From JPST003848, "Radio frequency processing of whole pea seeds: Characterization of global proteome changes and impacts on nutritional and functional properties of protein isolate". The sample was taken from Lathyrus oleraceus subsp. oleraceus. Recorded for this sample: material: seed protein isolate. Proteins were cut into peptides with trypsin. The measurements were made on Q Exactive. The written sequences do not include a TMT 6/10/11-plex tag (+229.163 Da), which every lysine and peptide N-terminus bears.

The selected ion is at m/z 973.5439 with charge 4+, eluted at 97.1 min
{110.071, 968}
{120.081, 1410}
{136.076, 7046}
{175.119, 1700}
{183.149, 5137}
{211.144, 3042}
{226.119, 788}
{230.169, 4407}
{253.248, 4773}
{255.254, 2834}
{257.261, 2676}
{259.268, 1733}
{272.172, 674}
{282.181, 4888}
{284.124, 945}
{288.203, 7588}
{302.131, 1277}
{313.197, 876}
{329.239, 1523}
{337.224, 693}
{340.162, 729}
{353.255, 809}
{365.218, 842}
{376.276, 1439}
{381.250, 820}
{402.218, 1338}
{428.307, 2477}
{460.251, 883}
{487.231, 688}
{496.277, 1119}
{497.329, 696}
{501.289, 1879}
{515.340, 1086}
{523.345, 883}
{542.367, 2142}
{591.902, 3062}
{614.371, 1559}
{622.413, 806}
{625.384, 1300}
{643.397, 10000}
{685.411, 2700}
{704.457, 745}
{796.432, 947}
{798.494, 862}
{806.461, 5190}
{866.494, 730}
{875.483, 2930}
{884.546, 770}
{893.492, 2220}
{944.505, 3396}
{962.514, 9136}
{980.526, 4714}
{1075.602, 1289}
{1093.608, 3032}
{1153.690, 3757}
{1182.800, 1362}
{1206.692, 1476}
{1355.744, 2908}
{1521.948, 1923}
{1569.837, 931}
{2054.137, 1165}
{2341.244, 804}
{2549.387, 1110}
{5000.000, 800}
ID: VVSQYSSLLAPIAVDSVLSVVDSDKPNM[Oxidation]VDLR [fairly confident, 90%]
Mods: oxidation on M28 | Elemental formula: C166[13C]8H290N40[15N]2O55S | Precursor mass error: +8.9 ppm | Backbone bonds with an ion: 11 of 31 | Protein: T-complex protein 1 subunit delta (KIW84_070236, A0A9D4VFP7) | Position in protein: 165-196 | Taxon: Pisum sativum | Measured neutral mass: 3890.146 Da
Annotation: 175.119 -> y1; 288.203 -> y2; 329.239 -> b1; 428.307 -> b2; 515.340 -> b3; 643.397 -> b4; 806.461 -> b5; 893.492 -> b6; 980.526 -> b7; 1093.608 -> b8; 1206.692 -> b9; 796.432 -> y7-CH4SO; 1153.690 -> y8-CH4SO; 1355.744 -> y10-CH4SO; 1569.837 -> y12-CH4SO; 497.329 -> b3-H2O; 625.384 -> b4-H2O; 875.483 -> b6-H2O; 962.514 -> b7-H2O; 1075.602 -> b8-H2O; 183.149 -> internal-PI-CO; 211.144 -> internal-PI; 282.181 -> internal-LAP; 381.250 -> internal-PIAV; 496.277 -> internal-PIAVD; 136.076 -> Imm-Y; 230.169 -> intact tag
Probable co-eluting peptide: KGQLVVVPQNFVVAEQAGEEEGLEYVVFK [z=4] - 376.276 -> y1; 523.345 -> y2; 622.413 -> y3; 884.546 -> y5; 1182.800 -> b7; 1521.948 -> b10